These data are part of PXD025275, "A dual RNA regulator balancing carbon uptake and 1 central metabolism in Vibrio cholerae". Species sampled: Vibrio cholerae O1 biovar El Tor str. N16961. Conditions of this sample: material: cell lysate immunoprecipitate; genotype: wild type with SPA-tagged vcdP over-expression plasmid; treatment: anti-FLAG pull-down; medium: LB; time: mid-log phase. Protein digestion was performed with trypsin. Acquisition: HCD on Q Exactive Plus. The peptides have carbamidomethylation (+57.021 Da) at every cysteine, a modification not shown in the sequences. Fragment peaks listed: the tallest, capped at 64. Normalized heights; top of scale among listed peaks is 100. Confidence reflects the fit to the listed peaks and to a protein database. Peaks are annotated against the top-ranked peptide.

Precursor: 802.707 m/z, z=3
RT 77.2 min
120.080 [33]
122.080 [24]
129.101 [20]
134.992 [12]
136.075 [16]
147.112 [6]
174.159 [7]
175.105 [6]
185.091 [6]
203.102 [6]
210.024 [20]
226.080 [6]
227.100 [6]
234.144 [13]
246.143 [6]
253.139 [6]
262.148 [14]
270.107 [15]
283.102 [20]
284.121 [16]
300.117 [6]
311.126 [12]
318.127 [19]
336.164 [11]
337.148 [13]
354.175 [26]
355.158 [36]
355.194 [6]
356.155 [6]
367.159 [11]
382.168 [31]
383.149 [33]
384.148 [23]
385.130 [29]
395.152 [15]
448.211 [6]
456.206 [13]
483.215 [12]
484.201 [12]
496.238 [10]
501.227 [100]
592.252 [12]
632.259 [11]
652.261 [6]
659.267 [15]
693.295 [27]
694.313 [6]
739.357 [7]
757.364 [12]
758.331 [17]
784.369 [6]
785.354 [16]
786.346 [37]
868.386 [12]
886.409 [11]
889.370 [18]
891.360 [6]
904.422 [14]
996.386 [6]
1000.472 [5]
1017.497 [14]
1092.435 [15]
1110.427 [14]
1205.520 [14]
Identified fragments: 501.227 y5, 632.259 y6, 203.102 b2, 318.127 b3, 904.422 b9, 1017.497 b10, 483.215 y5-H2O, 484.201 y5-NH3, 185.091 b2-H2O, 300.117 b3-H2O, 757.364 b8-H2O, 886.409 b9-H2O, 175.105 a2, 270.107 int(PGD), 284.121 int(PEG), 384.148 int(PGDN), 659.267 int(PEGVEM(+15.99))
Shortlist:
* TTDVTGSIELPEGVEM(+15.99)VMPGDNV (confidence 75%)
* TTDVTGSIELPEGVEMVM(+15.99)PGDNV (confidence 5%)
* another sequence or form (confidence 20%)
The doubt is over which residue is modified.
Neutral mass: 2405.099 Da